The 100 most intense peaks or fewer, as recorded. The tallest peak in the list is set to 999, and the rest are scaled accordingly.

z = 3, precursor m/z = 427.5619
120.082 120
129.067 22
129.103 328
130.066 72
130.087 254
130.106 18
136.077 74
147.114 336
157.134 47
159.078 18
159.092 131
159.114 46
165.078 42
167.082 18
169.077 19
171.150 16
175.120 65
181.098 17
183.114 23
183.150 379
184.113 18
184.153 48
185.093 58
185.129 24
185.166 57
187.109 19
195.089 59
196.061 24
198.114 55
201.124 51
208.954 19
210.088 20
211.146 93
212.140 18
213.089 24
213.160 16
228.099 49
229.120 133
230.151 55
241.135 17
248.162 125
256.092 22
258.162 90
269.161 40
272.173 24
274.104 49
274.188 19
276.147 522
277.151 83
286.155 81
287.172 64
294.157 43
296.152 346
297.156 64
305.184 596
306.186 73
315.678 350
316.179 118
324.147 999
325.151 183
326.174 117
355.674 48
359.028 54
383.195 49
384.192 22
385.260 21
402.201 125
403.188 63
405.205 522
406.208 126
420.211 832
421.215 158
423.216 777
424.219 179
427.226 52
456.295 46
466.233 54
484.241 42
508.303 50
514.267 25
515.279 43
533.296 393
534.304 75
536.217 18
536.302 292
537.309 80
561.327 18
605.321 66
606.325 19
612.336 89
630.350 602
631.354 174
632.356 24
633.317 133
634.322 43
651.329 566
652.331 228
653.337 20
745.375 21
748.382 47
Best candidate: HWVLDPIDGTK (prob. 0.99)
Modified residues: none | Calculated monoisotopic mass: 1279.6561 Da | Precursor mass error: +6.1 ppm | Bond coverage: 9 of 10 | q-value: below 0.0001 | Order not shown by the fragments: H1-W2
Explained peaks: 129.103 = y1-H2O, 130.087 = y1-NH3, 130.106 = y1-H2O isotope, 147.114 = y1, 159.078 = internal-GT, 159.092 = W immonium, 183.150 = internal-PI-CO, 184.153 = internal-PI-CO isotope, 185.093 = internal-DP-CO, 185.166 = internal-VL-CO, 201.124 = internal-LD-CO, 211.146 = internal-PI, 213.089 = internal-DP, 213.160 = internal-VL, 229.120 = internal-LD, 230.151 = y2-H2O, 248.162 = y2, 256.092 = internal-DGT-H2O, 258.162 = internal-WV-CO, 274.104 = internal-DGT, 286.155 = internal-WV, 287.172 = y3-H2O, 296.152 = a2, 297.156 = a2 isotope, 305.184 = y3, 306.186 = y3 isotope, 315.678 = y6++, 316.179 = y6++ isotope, 324.147 = b2, 325.151 = b2 isotope, 326.174 = internal-LDP, 383.195 = internal-PIDG, 402.201 = y4-H2O, 403.188 = y4-NH3, 405.205 = b3-H2O, 406.208 = b3-H2O isotope, 420.211 = y4, 421.215 = y4 isotope, 423.216 = b3, 424.219 = b3 isotope, 484.241 = internal-PIDGT, 508.303 = a4, 514.267 = internal-WVLD, 533.296 = y5, 534.304 = y5 isotope, 536.302 = b4, 537.309 = b4 isotope, 612.336 = y6-H2O, 630.350 = y6, 631.354 = y6 isotope, 632.356 = y6 2nd isotope, 633.317 = b5-H2O, 634.322 = b5-H2O isotope, 651.329 = b5, 652.331 = b5 isotope, 653.337 = b5 2nd isotope, 745.375 = y7, 748.382 = b6

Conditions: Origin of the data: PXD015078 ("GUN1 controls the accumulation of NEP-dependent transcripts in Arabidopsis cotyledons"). The sample is from Arabidopsis thaliana. Protease used: trypsin. Run on Q Exactive.